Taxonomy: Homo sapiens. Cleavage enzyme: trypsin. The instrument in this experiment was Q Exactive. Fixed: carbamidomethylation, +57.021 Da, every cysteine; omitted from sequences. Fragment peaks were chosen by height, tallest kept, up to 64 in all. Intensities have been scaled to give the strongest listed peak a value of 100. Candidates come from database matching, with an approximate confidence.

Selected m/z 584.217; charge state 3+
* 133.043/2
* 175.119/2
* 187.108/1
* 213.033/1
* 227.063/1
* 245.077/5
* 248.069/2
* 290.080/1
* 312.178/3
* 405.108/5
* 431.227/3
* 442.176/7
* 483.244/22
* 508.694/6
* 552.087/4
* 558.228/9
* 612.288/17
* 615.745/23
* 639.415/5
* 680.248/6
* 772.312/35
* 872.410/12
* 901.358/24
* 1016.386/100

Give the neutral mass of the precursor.
With 1.00728 as the proton mass, (m/z − 1.00728) × 3 = 1749.629 Da.

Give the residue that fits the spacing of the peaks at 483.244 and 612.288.
The interval measures 129.044 and matches glutamate (E), residue mass 129.043.

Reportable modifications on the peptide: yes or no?
No modification to report.

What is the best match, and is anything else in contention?
GSSCEDVDECEGNHR - 0.99

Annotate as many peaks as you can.
133.043 = immonium C(cam); 175.119 = y1; 245.077 = internal ED; 248.069 = internal SC; 290.080 = internal CE; 312.178 = y2; 405.108 = internal CED; 442.176 = y7-18(2+); 483.244 = y4; 508.694 = y8(2+); 558.228 = y9(2+); 612.288 = y5; 615.745 = y10(2+); 772.312 = y6; 901.358 = y7; 1016.386 = y8

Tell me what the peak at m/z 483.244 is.
The ion at m/z 483.244 is y4, corresponding to the last 4 residues (GNHR), charge 1+.

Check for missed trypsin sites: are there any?
Missed sites: 0.

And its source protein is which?
Fibrillin-1 (FBN1, P35555), residues 2562 to 2576.